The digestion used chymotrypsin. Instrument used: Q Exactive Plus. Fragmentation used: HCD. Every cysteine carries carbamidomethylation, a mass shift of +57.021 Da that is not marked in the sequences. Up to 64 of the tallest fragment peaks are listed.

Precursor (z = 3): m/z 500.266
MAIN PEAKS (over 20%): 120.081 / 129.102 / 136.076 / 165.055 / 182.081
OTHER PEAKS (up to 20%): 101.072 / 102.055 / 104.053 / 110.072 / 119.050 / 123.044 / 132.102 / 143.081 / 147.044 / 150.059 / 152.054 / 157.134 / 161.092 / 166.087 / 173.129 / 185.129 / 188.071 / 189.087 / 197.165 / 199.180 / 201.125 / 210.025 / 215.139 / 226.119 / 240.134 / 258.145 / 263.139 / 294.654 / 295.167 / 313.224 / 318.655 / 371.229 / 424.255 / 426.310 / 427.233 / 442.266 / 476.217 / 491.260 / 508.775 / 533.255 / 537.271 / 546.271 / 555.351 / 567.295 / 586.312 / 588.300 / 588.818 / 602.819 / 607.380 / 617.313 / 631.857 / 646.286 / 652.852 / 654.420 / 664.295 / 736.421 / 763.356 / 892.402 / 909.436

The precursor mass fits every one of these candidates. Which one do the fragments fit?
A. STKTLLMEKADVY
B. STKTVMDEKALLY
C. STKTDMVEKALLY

The peptide is STKTDMVEKALLY (C). Matches among the b and y ions: 2 for A, 9 for B and 11 for C.

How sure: high, 99%
Ion assignments:
102.055: imm. E
104.053: imm. M
136.076: imm. Y
161.092: a2
182.081: y1
189.087: b2
295.167: y2
313.224: int(KAL)
426.310: int(KALL)
442.266: int(EKAL)
476.217: int(KTDM)
533.255: b5
537.271: b10-H2O++
546.271: b10++
602.819: b11++
607.380: y5
646.286: b6-H2O
664.295: b6
736.421: y6
763.356: b7
892.402: b8